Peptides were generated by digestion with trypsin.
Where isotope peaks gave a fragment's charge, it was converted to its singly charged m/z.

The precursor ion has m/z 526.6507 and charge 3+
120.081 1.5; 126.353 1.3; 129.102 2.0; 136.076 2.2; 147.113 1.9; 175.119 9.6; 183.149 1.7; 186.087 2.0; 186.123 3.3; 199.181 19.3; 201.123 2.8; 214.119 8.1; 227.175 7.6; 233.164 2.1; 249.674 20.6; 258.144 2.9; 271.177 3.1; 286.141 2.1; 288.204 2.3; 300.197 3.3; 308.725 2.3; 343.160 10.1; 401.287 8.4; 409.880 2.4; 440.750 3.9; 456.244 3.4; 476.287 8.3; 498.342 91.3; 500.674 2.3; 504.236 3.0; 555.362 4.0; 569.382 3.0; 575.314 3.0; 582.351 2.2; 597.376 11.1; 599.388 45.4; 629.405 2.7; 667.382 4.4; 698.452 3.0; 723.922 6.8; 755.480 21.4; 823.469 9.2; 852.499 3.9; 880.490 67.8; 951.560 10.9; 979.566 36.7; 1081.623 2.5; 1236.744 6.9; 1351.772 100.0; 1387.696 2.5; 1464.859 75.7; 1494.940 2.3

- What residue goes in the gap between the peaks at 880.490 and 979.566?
  The observed gap, 99.076, agrees with the residue mass of valine (V), 99.068.

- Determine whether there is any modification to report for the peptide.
  No, there is none to report.

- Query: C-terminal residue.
  R = arginine.

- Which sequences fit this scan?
  - LLDRVPEGVTPILR (confidence 99%)

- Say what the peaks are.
  175.119 y1; 288.204 y2; 401.287 y3; 498.342 y4; 249.674 y4++; 599.388 y5; 300.197 y5++; 698.452 y6; 755.480 y7; 1236.744 y11; 1351.772 y12; 1464.859 y13; 227.175 b2; 597.376 b5; 823.469 b7; 880.490 b8; 440.750 b8++; 979.566 b9; 271.177 y2-NH3; 667.382 y12-H2O++; 723.922 y13-H2O++; 199.181 a2; 569.382 a5; 852.499 a8; 951.560 a9; 201.123 internal VT; 258.144 internal GVT; 286.141 internal EGV

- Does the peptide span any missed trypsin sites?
  1 missed: after R4.

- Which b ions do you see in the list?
  b2, b5, b7, b8 and b9.

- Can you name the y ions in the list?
  y1, y2, y3, y4, y5, y6, y7, y11, y12 and y13.